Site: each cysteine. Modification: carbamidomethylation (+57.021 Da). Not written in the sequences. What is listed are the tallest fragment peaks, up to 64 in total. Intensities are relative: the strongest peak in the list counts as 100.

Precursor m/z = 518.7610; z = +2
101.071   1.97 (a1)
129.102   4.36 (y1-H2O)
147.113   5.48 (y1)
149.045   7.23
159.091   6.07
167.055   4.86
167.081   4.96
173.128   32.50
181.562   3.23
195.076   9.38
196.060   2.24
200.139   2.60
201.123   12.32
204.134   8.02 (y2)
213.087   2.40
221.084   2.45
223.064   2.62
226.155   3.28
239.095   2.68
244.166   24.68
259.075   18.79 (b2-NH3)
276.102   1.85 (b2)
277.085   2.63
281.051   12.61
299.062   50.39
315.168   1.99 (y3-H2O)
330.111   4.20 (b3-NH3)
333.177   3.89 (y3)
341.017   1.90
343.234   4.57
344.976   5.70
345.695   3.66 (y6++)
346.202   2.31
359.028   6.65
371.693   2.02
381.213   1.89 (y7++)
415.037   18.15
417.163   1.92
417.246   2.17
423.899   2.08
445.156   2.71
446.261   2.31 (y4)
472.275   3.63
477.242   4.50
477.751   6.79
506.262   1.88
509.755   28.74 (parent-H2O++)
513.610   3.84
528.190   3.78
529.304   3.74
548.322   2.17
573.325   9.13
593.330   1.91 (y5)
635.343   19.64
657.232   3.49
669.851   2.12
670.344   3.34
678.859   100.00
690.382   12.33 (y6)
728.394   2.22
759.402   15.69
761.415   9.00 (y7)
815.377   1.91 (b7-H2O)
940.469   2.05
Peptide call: QM[Oxidation]APFLEGK (secure, 99%)
Modified residues: oxidation on M2
Theoretical neutral mass: 1035.5059 Da
Mass error: +1.5 ppm
Species: Mus musculus
Probable second peptide in the scan: EM[Oxidation]WTEVPK (2+, m/z 518.24): y2 244.166, b2 277.085, y3 343.234, y4 472.275, y5 573.325, y6 759.402

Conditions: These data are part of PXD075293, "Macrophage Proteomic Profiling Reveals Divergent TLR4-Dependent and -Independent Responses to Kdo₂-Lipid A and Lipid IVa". Source species: Mus musculus. The sample: strain: immortalized bone-marrow-derived macrophages (iBMDM); material: cells; genotype: wild type; treatment: Pam3CSK4 priming then transfected Kdo2-lipid A (double stimulation); time: 6 h priming then 24 h transfection. Enzymatic digestion was performed using trypsin. MS2 spectra: HCD, acquired on LTQ Orbitrap Elite.